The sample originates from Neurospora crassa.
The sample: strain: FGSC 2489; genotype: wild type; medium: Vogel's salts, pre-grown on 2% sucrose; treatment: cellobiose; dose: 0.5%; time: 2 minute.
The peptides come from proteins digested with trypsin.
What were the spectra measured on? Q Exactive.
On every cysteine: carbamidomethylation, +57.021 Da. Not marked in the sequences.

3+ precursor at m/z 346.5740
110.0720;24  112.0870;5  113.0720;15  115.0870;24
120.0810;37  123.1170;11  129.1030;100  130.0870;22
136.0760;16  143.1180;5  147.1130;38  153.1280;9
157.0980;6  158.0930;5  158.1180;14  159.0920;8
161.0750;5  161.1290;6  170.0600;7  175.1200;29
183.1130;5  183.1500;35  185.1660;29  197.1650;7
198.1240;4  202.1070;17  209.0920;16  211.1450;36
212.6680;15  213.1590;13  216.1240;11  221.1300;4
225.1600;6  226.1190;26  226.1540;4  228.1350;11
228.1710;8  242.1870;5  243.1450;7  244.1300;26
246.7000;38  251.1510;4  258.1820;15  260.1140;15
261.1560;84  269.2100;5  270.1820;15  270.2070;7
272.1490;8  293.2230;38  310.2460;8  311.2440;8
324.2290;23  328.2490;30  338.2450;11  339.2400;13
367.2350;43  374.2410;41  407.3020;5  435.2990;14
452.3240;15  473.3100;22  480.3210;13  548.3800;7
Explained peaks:
129.1030 y1-H2O
261.1560 y2
374.2410 y3
147.1130 y1
244.1300 y2-NH3
324.2290 b6-NH3²⁺
130.0870 y1-NH3
473.3100 y4
452.3240 b4
435.2990 b4-NH3
339.2400 b3
311.2440 a3
243.1450 y2-H2O
548.3800 b5-NH3
225.1600 b2-NH3
242.1870 b2
Peptide call: LKPLLVINK (near certain, 99%)
Calculated monoisotopic mass: 1036.7009 Da
Mass error: -0.7 ppm
Explained intensity: 37%
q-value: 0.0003
Protein match: Ribosome assembly protein 1 (NCU06278, U9W4P8)
Position in protein: 149-157
Taxon: Neurospora crassa
Observed mass: 1036.700 Da
Order not shown by the fragments: L1-K2